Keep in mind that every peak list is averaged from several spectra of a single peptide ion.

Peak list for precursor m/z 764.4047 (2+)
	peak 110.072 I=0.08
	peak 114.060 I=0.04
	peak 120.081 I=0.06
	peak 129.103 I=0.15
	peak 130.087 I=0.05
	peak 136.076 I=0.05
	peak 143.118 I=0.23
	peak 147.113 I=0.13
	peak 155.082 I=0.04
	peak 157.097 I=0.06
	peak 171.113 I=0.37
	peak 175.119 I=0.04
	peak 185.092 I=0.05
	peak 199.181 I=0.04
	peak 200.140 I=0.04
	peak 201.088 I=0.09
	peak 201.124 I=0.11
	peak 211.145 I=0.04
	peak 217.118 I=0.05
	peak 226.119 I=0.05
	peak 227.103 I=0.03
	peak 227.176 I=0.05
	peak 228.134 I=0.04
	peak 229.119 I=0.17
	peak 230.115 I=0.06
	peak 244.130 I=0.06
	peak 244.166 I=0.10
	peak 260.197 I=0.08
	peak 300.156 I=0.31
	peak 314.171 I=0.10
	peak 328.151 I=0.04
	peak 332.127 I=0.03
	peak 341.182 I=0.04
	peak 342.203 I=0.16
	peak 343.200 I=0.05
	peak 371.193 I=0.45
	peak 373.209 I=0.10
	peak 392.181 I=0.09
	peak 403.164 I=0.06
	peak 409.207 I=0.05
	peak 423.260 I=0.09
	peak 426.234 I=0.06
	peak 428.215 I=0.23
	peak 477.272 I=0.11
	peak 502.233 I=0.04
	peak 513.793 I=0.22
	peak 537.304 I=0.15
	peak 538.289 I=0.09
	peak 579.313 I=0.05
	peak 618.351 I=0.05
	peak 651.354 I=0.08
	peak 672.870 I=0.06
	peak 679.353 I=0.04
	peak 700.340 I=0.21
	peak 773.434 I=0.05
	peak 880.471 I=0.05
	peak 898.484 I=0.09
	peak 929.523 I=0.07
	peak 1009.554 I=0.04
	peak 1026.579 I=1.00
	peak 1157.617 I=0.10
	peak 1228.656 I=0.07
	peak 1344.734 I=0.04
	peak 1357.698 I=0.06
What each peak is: 147.113 -> y1, 373.209 -> y3, 773.434 -> y6, 929.523 -> y8, 1026.579 -> y9, 513.793 -> y9^2, 1157.617 -> y10, 579.313 -> y10^2, 1228.656 -> y11, 1357.698 -> y12, 679.353 -> y12^2, 171.113 -> b2, 300.156 -> b3, 371.193 -> b4, 502.233 -> b5, 129.103 -> y1-18, 130.087 -> y1-17, 1009.554 -> y9-17, 143.118 -> a2, 343.200 -> a4, 155.082 -> internal PG, 157.097 -> internal GV, 201.088 -> internal EA, 201.124 -> internal VE-28, 211.145 -> internal IP, 227.103 -> internal PE, 229.119 -> internal VE, 332.127 -> internal EAM
Best hit: AVEAMPGVMRIPEK
Chance of being right: 0.99
Other candidates: none in contention
Calculated monoisotopic mass: 1526.7949 Da | Backbone bonds with an ion: 8 of 13 | Protein match: Delta-aminolevulinic acid dehydratase (hemB, P0ACB2)

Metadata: Sampled organism(s): Escherichia coli. Fragmentation was done with HCD.